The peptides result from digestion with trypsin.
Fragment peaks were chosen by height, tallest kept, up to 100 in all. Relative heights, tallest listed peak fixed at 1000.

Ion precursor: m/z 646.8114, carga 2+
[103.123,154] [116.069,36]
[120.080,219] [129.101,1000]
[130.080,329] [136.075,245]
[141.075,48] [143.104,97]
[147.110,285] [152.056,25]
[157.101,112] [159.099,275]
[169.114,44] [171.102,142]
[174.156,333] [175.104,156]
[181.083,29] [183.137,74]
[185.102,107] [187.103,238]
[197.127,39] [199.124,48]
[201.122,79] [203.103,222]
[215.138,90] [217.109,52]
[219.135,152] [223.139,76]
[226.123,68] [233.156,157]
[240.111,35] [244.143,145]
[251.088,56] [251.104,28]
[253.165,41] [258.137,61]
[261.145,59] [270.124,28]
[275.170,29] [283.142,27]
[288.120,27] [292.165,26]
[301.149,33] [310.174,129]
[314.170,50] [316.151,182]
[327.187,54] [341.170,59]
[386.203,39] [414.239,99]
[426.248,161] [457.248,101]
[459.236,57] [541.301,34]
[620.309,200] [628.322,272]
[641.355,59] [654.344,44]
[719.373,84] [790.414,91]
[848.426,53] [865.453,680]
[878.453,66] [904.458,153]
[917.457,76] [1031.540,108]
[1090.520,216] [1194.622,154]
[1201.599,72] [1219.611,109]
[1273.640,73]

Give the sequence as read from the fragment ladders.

In neutral form, the 2+ precursor at m/z 646.8114 has a mass of 1291.608 Da.

y series, C-terminal residue first, counted from water plus a proton (19.018):
y2 310.174: +291.156 = a gap consistent with K + Y
y3 457.248: +147.074 = F
y4 620.309: +163.061 = Y
y5 719.373: +99.064 = V
y6 790.414: +71.041 = A
y7 904.458: +114.044 = N
y ion 1090.520: +186.062 = a gap consistent with W, or A + D, or E + G
Last y ion to whole peptide (MH+): 202.10 = a gap consistent with A + M, or C + V, or T + T

Sequence with mass gaps: {202.10}{186.062}NAVYF{291.156}.

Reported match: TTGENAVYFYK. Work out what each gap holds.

202.10 Da is TT, whose residues add up to 202.095.
186.062 Da is GE, whose residues add up to 186.064.
291.156 Da is YK, whose residues add up to 291.158.
Its calculated mass is 1291.608 Da, and the precursor gives 1291.608.

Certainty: high
Peak labels: 120.080 (immonium F); 129.101 (y1-H2O+); 136.075 (immonium Y); 203.103 (b2+); 292.165 (y2-H2O+); 310.174 (y2+); 457.248 (y3+); 620.309 (y4+); 719.373 (y5+); 790.414 (y6+); 904.458 (y7+); 1090.520 (y9+)